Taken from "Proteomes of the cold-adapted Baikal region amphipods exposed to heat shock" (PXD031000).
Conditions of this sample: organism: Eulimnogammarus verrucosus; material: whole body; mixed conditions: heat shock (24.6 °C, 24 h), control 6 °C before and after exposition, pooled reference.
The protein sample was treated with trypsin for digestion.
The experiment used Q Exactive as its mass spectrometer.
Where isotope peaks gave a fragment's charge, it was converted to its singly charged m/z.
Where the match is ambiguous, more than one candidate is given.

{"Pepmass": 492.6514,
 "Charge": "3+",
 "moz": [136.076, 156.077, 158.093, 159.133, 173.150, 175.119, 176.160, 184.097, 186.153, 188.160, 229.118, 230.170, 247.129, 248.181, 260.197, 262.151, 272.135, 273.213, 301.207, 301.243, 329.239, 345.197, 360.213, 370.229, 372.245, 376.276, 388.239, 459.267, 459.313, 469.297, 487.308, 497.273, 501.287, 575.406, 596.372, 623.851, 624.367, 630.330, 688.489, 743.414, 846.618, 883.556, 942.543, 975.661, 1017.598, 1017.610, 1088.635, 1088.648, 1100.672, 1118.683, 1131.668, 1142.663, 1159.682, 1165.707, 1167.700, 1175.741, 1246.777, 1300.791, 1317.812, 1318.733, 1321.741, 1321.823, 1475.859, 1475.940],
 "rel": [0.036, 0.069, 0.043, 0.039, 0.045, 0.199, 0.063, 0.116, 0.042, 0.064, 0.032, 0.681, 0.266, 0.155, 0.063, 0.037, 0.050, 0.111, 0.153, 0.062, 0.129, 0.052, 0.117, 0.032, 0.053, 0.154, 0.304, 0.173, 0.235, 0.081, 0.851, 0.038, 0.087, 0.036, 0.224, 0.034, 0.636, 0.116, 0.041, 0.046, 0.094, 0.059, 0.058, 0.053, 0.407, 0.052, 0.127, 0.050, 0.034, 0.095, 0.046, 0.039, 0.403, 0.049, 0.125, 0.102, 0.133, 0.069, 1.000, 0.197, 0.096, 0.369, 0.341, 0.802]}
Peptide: (tmt)-AAEELK(tmt)K(tmt)
Confidence in the match: 90%
Not ruled out: none found
Formula: C58[13C]12H121N12[15N]3O18; Theoretical neutral mass: 1474.9328 Da; Mass error: -0.3 ppm; Backbone bonds with an ion: 6 of 6; Neutral mass: 1474.932 Da; Residues the ladder does not order: none
Fragment annotation:
y1 +K(tmt)	376.276
y3 +LK(tmt)	846.618
y4 +E	975.661
y6 +AE	1175.741
b1 +(tmt)-A	301.207
b2 +A	372.245
b3 +E	501.287
b4 +E	630.330
b5 +L	743.414
b6 +K(tmt)	1100.672
a1	273.213
p	1475.940
whole tag	230.170